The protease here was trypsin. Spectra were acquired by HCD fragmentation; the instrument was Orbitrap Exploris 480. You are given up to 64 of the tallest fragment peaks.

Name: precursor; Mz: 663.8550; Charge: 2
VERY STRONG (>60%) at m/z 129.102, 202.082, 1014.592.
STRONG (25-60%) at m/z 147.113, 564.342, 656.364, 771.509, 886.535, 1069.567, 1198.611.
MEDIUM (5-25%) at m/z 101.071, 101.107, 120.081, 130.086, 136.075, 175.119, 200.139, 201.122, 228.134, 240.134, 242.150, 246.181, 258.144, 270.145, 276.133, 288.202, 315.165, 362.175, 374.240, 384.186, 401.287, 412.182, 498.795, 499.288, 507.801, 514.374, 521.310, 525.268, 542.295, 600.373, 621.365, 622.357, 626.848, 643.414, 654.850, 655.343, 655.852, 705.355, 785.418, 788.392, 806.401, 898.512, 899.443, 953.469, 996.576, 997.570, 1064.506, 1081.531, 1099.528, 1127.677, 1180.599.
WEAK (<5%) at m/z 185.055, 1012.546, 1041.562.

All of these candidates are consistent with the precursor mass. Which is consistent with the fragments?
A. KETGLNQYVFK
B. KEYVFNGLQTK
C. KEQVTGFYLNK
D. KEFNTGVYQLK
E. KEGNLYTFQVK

Best fit: E
Ion types: b and y; matched: 5 for A, 5 for B, 7 for C, 5 for D and 17 for E.

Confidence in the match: secure
Fragment assignments:
- 101.071: immonium Q
- 101.107: a1
- 120.081: immonium F
- 129.102: y1-H2O
- 130.086: y1-NH3
- 136.075: immonium Y
- 147.113: y1
- 200.139: int. NL-CO
- 228.134: int. NL
- 240.134: b2-H2O
- 246.181: y2
- 258.144: b2
- 276.133: int. FQ
- 315.165: b3
- 374.240: y3
- 412.182: b4-NH3
- 521.310: y4
- 525.268: b5-NH3
- 542.295: b5
- 622.357: y5
- 654.850: precursor-H2O^2+
- 655.343: precursor-NH3^2+
- 705.355: b6
- 785.418: y6
- 788.392: b7-H2O
- 806.401: b7
- 953.469: b8
- 1012.546: y8
- 1064.506: b9-NH3
- 1069.567: y9
- 1081.531: b9
- 1180.599: b10
- 1198.611: y10